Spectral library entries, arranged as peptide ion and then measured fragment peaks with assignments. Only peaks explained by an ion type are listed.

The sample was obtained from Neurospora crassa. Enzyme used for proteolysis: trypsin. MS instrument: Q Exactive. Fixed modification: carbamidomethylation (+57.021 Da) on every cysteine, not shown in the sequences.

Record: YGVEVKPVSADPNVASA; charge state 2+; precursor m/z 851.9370
mz = 136.076, int = 53, assignment = imm Y; mz = 159.077, int = 38, assignment = y2-H2O; mz = 177.088, int = 40, assignment = y2; mz = 221.093, int = 54, assignment = b2; mz = 286.140, int = 21, assignment = GVE internal;
mz = 311.172, int = 56, assignment = PNV internal; mz = 320.161, int = 43, assignment = b3; mz = 327.131, int = 20, assignment = DPN internal; mz = 382.208, int = 18, assignment = PNVA internal; mz = 385.208, int = 17, assignment = GVEV internal;
mz = 431.196, int = 18, assignment = b4-H2O; mz = 449.206, int = 59, assignment = b4; mz = 470.227, int = 46, assignment = PVSAD internal; mz = 520.277, int = 24, assignment = a5; mz = 548.275, int = 36, assignment = b5;
mz = 573.296, int = 23, assignment = b11++; mz = 676.370, int = 18, assignment = b6; mz = 872.487, int = 19, assignment = b8; mz = 1030.545, int = 17, assignment = b10; mz = 1145.585, int = 100, assignment = b11
Certainty: 99%